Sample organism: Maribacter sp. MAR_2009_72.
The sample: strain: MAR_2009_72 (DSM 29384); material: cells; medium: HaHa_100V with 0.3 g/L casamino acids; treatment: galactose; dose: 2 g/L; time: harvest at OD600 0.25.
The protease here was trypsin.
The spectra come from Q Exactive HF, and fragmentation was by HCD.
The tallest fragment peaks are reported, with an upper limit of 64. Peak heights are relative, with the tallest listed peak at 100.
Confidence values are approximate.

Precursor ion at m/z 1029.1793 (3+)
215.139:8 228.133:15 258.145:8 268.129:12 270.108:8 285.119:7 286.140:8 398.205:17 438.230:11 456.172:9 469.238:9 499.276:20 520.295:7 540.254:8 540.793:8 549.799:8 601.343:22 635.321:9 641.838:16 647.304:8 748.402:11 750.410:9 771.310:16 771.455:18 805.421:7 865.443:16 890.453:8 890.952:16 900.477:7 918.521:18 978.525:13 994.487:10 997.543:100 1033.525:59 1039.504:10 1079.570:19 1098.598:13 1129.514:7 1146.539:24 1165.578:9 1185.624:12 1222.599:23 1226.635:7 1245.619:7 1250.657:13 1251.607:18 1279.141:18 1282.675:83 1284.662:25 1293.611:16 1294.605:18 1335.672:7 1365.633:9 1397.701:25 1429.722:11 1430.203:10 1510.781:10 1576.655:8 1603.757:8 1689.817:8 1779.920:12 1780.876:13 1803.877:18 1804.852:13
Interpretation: INSTLINNDILGTLTHNPDEKLEDMFK, 90%
Elemental formula: C134H217N35O46S
Calculated mass: 3084.5438 Da
Share of listed intensity explained: 21%
Backbone bonds with an ion: 11 of 26
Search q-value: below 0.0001
Precursor neutral mass: 3084.516 Da
Residues the ladder does not order: I1-N2, S3-T4, N8-I10, L11-L14, T15-H16, P18-D19, E20-E23, D24-K27
Assignments: b(2) 228.133, b(4)-H2O 398.205, y(4) 540.254, y(17)^2+ 994.487, y(8) 1039.504, b(20)-H2O^2+ 1079.570, b(10) 1098.598, y(20)^2+ 1165.578, y(21)^2+ 1222.599, b(12)-H2O 1250.657, y(10) 1251.607, y(22)^2+ 1279.141, y(23)^2+ 1335.672, y(11) 1365.633, y(25)^2+ 1429.722, y(13) 1603.757